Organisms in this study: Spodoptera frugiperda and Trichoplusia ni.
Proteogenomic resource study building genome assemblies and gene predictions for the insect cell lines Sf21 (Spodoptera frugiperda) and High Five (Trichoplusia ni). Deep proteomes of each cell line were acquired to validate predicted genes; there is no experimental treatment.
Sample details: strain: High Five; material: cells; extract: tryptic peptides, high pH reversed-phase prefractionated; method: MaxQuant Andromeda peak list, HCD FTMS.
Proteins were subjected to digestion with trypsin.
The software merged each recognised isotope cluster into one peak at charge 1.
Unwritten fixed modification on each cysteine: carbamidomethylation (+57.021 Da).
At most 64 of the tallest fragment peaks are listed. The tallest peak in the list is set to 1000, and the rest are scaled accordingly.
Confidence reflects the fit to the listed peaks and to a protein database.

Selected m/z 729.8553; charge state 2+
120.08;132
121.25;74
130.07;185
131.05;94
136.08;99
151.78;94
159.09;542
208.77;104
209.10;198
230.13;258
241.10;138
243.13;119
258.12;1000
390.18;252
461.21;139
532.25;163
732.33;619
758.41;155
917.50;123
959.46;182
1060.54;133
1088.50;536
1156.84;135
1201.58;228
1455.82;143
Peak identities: 390.18: y3+, 461.21: y4+, 532.25: y5+, 732.33: y7+, 959.46: y9+, 1088.50: y10+, 1201.58: y11+, 258.12: b2+, 230.13: a2+, 209.10: internal AH, 243.13: internal IE, 136.08: Imm-Y, 159.09: Imm-W
Leading candidate: WAIENLEAAAHAY
Chance of being right: 0.99
Formula: C67H95N17O20; Error: +1.5 ppm; Intensity explained: 74%; Bonds covered: 7 of 12; Measured neutral mass: 1457.696 Da; Specificity: one end was not made by the enzyme